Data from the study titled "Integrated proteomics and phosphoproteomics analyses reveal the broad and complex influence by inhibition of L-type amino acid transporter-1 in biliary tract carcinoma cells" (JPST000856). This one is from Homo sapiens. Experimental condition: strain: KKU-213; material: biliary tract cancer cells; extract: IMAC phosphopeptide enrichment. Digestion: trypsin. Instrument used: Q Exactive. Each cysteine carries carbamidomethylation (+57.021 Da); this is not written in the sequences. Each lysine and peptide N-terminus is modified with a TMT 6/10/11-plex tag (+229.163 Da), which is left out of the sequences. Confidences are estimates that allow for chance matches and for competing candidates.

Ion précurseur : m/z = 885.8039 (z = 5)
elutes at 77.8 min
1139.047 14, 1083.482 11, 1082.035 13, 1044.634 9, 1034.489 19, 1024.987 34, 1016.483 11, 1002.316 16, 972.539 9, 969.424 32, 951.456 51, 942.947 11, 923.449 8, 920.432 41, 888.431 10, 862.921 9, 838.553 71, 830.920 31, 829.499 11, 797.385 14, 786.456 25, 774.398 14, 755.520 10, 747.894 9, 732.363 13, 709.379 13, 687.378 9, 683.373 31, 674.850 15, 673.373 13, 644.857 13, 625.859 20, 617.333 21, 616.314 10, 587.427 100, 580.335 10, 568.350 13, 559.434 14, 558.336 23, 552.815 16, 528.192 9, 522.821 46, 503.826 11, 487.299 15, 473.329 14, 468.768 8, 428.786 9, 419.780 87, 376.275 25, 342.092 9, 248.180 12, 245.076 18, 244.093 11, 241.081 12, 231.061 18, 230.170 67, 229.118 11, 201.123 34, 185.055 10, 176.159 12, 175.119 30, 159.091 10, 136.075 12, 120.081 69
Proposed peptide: KPAT[Phospho]PAEDDEDDDIDLFGS[Phospho]DNEEEDKEAAQLR (99%)
Mods: phosphorylation on T4 and phosphorylation on S19 | Molecular formula: C171[13C]12H287N42[15N]3O77P2 | Theoretical neutral mass: 4423.9714 Da | Precursor mass error: +2.6 ppm | Matched intensity: 81% | Protein: Elongation factor 1-delta (EEF1D, P29692) | Measured neutral mass: 4423.983 Da | Stretches of unproven order: P2-A3, P5-A6, E10-D13, I14-D15, L16-S19, N21-E22, A29-L31
Peaks accounted for:
1139.047 14 y18-H3PO4^2+, 1083.482 11 b15^2+, 1082.035 13 unassigned, 1044.634 9 y7, 1034.489 19 b15-H3PO4^2+, 1024.987 34 y16-H3PO4^2+, 1016.483 11 unassigned, 1002.316 16 unassigned, 972.539 9 unassigned, 969.424 32 b13^2+, 951.456 51 y15-H3PO4^2+, 942.947 11 unassigned, 923.449 8 unassigned, 920.432 41 b13-H3PO4^2+, 888.431 10 y13^2+, 862.921 9 b12-H3PO4^2+, 838.553 71 b4-H3PO4, 830.920 31 y12^2+, 829.499 11 unassigned, 797.385 14 unassigned, 786.456 25 unassigned, 774.398 14 unassigned, 755.520 10 b3, 747.894 9 b10-H3PO4^2+, 732.363 13 b9^2+, 709.379 13 y10^2+, 687.378 9 y6, 683.373 31 b9-H3PO4^2+, 674.850 15 b8^2+, 673.373 13 DKEA internal, 644.857 13 y9^2+, 625.859 20 b8-H3PO4^2+, 617.333 21 b7^2+, 616.314 10 unassigned, 587.427 100 b1, 580.335 10 y8^2+, 568.350 13 b7-H3PO4^2+, 559.434 14 a1, 558.336 23 y5, 552.815 16 b6^2+, 528.192 9 PAEDD internal, 522.821 46 y7^2+, 503.826 11 b6-H3PO4^2+, 487.299 15 y4, 473.329 14 unassigned, 468.768 8 b4^2+, 428.786 9 unassigned, 419.780 87 b4-H3PO4^2+, 376.275 25 unassigned, 342.092 9 unassigned, 248.180 12 unassigned, 245.076 18 ED internal, 244.093 11 NE internal, 241.081 12 unassigned, 231.061 18 DD internal, 230.170 67 intact tag, 229.118 11 DI internal, 201.123 34 DI-CO internal, 185.055 10 unassigned, 176.159 12 unassigned, 175.119 30 y1, 159.091 10 unassigned, 136.075 12 unassigned, 120.081 69 immonium F